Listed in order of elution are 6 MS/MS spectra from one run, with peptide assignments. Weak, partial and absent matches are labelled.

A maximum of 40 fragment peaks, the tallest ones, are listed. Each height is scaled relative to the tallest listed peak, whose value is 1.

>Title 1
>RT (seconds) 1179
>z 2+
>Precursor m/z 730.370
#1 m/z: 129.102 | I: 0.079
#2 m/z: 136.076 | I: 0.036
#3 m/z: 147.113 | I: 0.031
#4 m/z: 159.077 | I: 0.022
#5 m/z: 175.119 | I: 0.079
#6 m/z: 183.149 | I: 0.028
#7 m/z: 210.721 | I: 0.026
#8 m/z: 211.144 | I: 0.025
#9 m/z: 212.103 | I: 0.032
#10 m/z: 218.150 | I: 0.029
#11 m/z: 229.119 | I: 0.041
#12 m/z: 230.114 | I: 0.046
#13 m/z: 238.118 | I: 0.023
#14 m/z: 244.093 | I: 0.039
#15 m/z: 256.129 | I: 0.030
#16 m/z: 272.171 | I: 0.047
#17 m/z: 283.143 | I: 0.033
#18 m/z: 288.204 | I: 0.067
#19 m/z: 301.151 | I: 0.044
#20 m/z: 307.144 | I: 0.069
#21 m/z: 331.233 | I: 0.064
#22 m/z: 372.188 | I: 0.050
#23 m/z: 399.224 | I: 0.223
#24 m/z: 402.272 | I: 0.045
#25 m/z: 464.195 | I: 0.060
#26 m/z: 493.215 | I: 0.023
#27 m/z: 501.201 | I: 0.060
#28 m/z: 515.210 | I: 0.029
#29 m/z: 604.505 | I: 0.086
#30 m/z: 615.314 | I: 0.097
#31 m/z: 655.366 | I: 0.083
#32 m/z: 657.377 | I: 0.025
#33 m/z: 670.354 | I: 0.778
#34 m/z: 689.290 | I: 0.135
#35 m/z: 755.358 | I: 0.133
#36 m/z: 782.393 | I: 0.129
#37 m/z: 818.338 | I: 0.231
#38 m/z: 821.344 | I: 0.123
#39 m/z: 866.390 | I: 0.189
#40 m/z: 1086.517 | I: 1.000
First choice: SAAAAATASGAGAGAGAAR
Certainty: 0.30
Next best: n/a
Peaks accounted for: b2 = 159.077; y1 = 175.119; b3-H2O = 212.103; b3 = 230.114; b4-H2O = 283.143; b4 = 301.151; b5 = 372.188; b8 = 615.314; b15 = 1086.517

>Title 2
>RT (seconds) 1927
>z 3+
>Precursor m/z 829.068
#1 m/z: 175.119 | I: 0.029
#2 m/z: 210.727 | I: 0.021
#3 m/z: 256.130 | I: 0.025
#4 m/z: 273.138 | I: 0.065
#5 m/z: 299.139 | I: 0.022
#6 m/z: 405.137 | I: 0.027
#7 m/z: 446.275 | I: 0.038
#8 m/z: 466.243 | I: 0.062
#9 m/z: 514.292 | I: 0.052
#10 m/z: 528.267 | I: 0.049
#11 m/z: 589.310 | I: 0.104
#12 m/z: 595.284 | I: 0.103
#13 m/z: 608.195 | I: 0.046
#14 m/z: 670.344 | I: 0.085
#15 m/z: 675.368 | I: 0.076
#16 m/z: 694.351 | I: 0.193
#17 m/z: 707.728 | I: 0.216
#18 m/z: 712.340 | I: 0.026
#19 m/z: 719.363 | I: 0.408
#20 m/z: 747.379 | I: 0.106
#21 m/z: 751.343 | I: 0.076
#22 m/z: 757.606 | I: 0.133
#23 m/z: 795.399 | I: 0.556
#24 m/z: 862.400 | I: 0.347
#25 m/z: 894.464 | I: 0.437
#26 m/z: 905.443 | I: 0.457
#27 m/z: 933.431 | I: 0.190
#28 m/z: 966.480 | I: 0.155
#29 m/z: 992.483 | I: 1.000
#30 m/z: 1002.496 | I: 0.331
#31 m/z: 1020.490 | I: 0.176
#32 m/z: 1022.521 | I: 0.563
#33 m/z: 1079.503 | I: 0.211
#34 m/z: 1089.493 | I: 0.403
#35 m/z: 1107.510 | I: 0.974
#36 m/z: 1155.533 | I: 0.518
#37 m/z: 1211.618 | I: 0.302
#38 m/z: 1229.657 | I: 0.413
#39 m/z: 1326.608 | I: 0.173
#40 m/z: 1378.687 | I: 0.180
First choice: RLFGDASDASSPASTGAVTVEYQR
Certainty: 0.99
Next best: n/a
Peaks accounted for: y1 = 175.119; int. SPA = 256.130; y3 = 466.243; b5 = 589.310; y4 = 595.284; y5 = 694.351; b7 = 747.379; y6 = 795.399; b8 = 862.400; y7 = 894.464; b9 = 933.431; b10 = 1020.490; y9 = 1022.521; b11-H2O = 1089.493; b11 = 1107.510; y13 = 1378.687
Further peaks fit a co-eluting peptide: LDTGNYSWGSEAVTR [z=2] - y4 = 446.275; y7 = 719.363; y8 = 905.443; y9 = 992.483; y12 = 1326.608

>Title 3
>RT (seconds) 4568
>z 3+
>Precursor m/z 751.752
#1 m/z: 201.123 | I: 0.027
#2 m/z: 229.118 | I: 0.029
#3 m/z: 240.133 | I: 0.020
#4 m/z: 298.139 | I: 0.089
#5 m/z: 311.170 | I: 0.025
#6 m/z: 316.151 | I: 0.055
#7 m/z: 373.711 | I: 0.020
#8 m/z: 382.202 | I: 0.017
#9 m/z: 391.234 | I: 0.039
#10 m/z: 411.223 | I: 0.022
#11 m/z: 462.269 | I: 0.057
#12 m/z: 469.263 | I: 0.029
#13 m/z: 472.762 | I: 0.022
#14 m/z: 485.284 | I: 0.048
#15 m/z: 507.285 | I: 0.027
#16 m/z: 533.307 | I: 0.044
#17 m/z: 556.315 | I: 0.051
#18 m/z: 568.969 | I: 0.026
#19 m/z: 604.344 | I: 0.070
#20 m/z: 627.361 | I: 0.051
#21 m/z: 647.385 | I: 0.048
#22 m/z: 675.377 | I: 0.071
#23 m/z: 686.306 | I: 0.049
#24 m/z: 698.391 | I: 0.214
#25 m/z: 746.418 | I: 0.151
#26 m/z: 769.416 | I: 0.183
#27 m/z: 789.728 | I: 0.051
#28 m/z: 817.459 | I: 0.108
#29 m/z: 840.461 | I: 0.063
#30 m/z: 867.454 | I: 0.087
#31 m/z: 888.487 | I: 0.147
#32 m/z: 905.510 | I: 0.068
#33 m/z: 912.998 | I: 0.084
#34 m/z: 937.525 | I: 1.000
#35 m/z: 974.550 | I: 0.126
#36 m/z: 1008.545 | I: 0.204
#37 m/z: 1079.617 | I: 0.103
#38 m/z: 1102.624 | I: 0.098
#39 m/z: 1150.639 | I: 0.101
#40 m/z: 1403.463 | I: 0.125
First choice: DLSLPPPVAAAAAAAPAAAAAPAAAR
Certainty: 0.99
Next best: n/a
Peaks accounted for: a2 = 201.123; b2 = 229.118; int. AAP = 240.133; b3-H2O = 298.139; int. AAAP = 311.170; b3 = 316.151; int. PPPV = 391.234; b4-H2O = 411.223; int. PPPVA = 462.269; y11²⁺ = 469.263; y5 = 485.284; int. PPPVAA = 533.307; y6 = 556.315; y7 = 627.361; y8 = 698.391; y9 = 769.416; y10 = 840.461; y22²⁺ = 912.998; y11 = 937.525; y12 = 1008.545; y13 = 1079.617; y14 = 1150.639

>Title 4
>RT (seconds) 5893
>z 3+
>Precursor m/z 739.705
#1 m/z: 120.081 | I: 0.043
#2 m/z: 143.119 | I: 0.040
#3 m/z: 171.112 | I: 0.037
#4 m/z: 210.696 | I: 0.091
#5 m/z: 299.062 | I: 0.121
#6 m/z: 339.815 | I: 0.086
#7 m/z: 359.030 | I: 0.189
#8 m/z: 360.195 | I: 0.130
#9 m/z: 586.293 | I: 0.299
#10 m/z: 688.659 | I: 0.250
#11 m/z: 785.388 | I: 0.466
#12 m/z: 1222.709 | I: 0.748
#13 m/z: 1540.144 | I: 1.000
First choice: M[Oxidation]LVPMVDVVFADVAQPDQAR
Certainty: 0.55
Next best: n/a
Peaks accounted for: Imm-F = 120.081; b3 = 360.195; y5 = 586.293; y7 = 785.388

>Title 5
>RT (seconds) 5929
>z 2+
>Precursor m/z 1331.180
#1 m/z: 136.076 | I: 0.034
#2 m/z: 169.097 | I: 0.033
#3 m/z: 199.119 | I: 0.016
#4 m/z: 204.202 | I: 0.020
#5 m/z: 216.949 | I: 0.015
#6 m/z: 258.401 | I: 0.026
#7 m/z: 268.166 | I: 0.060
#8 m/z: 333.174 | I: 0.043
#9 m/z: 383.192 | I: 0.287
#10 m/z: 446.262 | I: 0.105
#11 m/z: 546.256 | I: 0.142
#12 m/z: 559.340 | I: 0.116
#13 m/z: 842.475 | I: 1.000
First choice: GIYPAVDPLESTSTM[Oxidation]LQPWILGEK
Certainty: 0.60
Next best: n/a
Peaks accounted for: Imm-Y = 136.076; int. PA = 169.097; int. PAV = 268.166; y3 = 333.174; int. PAVD = 383.192; y4 = 446.262; y5 = 559.340; y7 = 842.475

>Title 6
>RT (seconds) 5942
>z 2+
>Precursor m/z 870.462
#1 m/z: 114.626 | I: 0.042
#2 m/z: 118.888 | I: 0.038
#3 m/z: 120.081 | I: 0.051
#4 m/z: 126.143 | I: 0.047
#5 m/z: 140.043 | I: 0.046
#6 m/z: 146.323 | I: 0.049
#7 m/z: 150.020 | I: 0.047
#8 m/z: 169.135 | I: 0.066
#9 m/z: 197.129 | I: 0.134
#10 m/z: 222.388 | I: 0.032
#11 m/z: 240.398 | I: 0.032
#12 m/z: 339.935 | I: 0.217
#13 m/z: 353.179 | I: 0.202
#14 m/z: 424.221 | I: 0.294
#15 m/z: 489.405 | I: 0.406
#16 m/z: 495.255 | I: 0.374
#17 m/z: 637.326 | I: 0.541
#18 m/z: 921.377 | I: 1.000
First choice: [Gln->pyro-Glu]-QQLAAAAAAAAAGQLGAFR
Certainty: 0.60
Next best: n/a
Peaks accounted for: Imm-F = 120.081; b3 = 353.179; b4 = 424.221; b5 = 495.255; b7 = 637.326

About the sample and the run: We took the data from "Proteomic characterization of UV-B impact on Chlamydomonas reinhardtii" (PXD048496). The biological material was derived from Chlamydomonas reinhardtii. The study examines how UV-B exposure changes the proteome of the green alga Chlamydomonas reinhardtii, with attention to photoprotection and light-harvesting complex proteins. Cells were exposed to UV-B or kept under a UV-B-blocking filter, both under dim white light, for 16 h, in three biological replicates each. Experimental condition: material: cells, membrane-enriched pellet; treatment: UV-B; time: 16 h; medium: High Salt Medium. Proteolysis: trypsin. The mass spectrometer used for acquisition was Q Exactive HF.